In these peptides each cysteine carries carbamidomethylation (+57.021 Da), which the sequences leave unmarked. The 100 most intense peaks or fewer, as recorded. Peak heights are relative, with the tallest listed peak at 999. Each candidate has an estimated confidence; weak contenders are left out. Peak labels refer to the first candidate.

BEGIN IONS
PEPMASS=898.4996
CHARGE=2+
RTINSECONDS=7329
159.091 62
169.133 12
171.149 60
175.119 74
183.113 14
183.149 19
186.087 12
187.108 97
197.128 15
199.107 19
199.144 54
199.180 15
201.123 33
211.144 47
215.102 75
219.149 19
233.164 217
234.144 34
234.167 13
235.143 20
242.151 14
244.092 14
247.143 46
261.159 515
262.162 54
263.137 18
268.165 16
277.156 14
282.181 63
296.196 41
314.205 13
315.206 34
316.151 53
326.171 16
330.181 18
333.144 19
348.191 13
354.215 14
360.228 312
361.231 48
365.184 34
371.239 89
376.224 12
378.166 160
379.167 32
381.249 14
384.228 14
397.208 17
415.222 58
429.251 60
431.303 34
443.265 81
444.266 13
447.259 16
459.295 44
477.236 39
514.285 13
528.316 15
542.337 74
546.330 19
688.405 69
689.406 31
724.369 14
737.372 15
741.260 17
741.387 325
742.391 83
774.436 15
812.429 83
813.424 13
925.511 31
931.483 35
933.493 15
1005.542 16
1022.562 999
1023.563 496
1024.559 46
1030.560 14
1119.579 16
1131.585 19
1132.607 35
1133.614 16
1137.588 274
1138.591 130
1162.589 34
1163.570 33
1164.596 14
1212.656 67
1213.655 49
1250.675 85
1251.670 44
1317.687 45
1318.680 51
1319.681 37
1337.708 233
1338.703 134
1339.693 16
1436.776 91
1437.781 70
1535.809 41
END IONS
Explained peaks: 175.12 = y1, 371.24 = y3, 741.39 = y7, 812.43 = y8, 925.51 = y9, 1022.56 = y10, 1137.59 = y11, 1250.68 = y12, 1337.71 = y13, 1436.78 = y14, 261.16 = b2, 360.23 = b3, 459.30 = b4, 546.33 = b5, 774.44 = b7, 354.22 = y3-NH3, 724.37 = y7-NH3, 1005.54 = y10-NH3, 1119.58 = y11-H2O, 528.32 = b5-H2O, 233.16 = a2, 431.30 = a4, 169.13 = PV-CO internal, 171.15 = VV-CO internal, 183.11 = SL-H2O internal, 183.15 = PL-CO internal, 187.11 = VS internal, 197.13 = PV internal, 199.14 = VV internal, 201.12 = SL internal, 211.14 = PL internal, 219.15 = FV-CO internal, 247.14 = FV internal, 282.18 = PLA internal, 316.15 = SLD internal, 326.17 = LDP internal, 397.21 = DPLA internal, 234.17 = a2 13C, 262.16 = b2 13C, 361.23 = b3 13C, 742.39 = y7 13C, 1023.56 = y10 13C, 1024.56 = y10 13C2, 1138.59 = y11 13C, 1251.67 = y12 13C, 1338.70 = y13 13C, 1437.78 = y14 13C
Peptide: LFVVSLDPLAPSGEPVR [very high, 99%]
Precursor error: -1.9 ppm
Matched intensity: 75%
Bonds covered: 11 of 16
Protein: Phosphoglycerate mutase family protein (SPO0552, Q5LVZ2)
Species: Ruegeria pomeroyi
Neutral mass: 1794.985 Da
Probably co-isolated: DVYVWTVNEPLLMSK [z=2] - 215.10 = b2, 234.14 = y2, 365.18 = y3, 378.17 = b3, 477.24 = b4, 688.41 = y6, 1030.56 = y9, 1317.69 = y11

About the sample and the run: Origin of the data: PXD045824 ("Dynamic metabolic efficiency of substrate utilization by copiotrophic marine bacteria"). The study's record names Alteromonas macleodii and Ruegeria pomeroyi DSS-3. Experimental condition: strain: DSS-3; material: cells; medium: acetate. Protein digestion was performed with trypsin. The spectra were recorded on Orbitrap Fusion.